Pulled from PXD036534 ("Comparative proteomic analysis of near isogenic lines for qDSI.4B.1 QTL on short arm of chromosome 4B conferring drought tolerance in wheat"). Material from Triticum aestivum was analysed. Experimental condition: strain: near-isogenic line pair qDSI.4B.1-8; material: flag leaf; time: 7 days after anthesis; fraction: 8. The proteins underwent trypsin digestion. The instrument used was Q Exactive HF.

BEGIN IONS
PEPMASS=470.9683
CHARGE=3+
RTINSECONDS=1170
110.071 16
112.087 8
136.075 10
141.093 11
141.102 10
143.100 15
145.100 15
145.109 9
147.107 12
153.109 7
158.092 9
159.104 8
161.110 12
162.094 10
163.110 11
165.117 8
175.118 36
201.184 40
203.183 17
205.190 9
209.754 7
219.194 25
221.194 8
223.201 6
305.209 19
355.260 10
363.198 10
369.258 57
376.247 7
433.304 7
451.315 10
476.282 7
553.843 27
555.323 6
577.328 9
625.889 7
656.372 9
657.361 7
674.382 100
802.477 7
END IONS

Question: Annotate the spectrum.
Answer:
imm(R-17)	112.087
y1-17	158.092
y1	175.118
intact tag	305.209
y3	363.198
b1^2	369.258
y4	476.282
y5	577.328
y6-18	656.372
y6-17	657.361
y6	674.382

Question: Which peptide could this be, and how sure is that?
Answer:
1. (+304.21)-K(+304.21)PTITSR (99%)

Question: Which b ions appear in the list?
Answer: b1.

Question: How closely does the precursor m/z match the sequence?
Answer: The theoretical value, m/z 470.9678, yields a relative error of +1.1 ppm.